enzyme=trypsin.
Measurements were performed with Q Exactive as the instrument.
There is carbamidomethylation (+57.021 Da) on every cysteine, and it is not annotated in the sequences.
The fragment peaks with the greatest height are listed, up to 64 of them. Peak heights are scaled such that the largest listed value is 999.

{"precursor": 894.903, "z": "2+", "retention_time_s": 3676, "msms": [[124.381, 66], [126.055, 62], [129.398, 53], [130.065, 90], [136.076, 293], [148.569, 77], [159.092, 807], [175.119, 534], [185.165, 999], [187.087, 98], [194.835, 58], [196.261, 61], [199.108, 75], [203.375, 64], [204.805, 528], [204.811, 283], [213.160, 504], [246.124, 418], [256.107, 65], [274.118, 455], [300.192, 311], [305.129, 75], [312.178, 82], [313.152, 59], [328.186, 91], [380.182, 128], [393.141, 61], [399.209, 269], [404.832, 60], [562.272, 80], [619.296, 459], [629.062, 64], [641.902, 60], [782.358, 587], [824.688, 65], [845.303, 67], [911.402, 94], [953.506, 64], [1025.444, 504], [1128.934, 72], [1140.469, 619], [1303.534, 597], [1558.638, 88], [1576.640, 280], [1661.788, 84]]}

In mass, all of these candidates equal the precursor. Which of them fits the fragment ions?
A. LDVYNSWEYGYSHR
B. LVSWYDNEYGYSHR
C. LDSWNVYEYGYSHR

B

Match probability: 99%
Assignments: 136.076 -> imm Y, 159.092 -> imm W, 175.119 -> y1+, 185.165 -> a2+, 213.160 -> b2+, 246.124 -> int(SW-CO), 256.107 -> int(SW-H2O), 274.118 -> int(SW), 300.192 -> b3+, 312.178 -> y2+, 393.141 -> int(YDN), 399.209 -> y3+, 562.272 -> y4+, 619.296 -> y5+, 782.358 -> y6+, 911.402 -> y7+, 1025.444 -> y8+, 1140.469 -> y9+, 1303.534 -> y10+, 1558.638 -> y12-H2O+, 1576.640 -> y12+